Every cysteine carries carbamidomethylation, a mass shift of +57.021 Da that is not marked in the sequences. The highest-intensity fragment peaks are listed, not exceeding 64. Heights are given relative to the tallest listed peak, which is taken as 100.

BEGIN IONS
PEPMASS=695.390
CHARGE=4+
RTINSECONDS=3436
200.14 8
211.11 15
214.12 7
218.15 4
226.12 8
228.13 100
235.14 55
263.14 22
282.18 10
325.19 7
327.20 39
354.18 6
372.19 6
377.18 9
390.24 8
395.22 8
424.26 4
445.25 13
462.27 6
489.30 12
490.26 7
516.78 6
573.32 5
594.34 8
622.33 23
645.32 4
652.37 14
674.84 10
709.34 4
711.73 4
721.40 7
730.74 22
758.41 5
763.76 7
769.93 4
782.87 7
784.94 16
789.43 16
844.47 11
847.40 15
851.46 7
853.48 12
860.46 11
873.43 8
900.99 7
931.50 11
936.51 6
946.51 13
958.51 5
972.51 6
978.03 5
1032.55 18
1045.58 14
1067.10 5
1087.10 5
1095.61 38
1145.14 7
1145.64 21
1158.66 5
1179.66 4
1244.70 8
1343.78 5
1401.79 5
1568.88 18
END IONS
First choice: LNVYVGGGSLIHPQVVLTAAHYVATAK - 0.99
Modifications: none | Calculated mass: 2777.5228 Da | Bond coverage: 18 of 26 | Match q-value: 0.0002 | From protein: Phenoloxidase-activating factor 2 (LOC113510063, A0A6J1W8N1) | Residues: 71-97 | Protein's organism: Galleria mellonella
Annotation:
a2	200.14
b2-NH3	211.11
int. NV	214.12
y2	218.15
int. PQ	226.12
b2	228.13
int. VY-CO	235.14
int. VY	263.14
int. PQV	325.19
b3	327.20
int. NVY	377.18
y4	390.24
y7²⁺	395.22
y5	489.30
y10²⁺	516.78
y11²⁺	573.32
y6	652.37
y21³⁺	711.73
y22³⁺	730.74
y23³⁺	763.76
y15²⁺	784.94
y7	789.43
y16-H2O²⁺	844.47
y16²⁺	853.48
y8	860.46
y9	931.50
y10	1032.55
y21²⁺	1067.10
y22-NH3²⁺	1087.10
y22²⁺	1095.61
y23²⁺	1145.14
y11	1145.64
y12	1244.70
y13	1343.78
y15	1568.88

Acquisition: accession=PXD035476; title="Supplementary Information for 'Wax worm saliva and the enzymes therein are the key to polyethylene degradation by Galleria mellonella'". The biological material was derived from Galleria mellonella. Sample details: material: saliva; time: larva; medium: beeswax. Digestion of the proteins employed trypsin. Spectra from Q Exactive HF.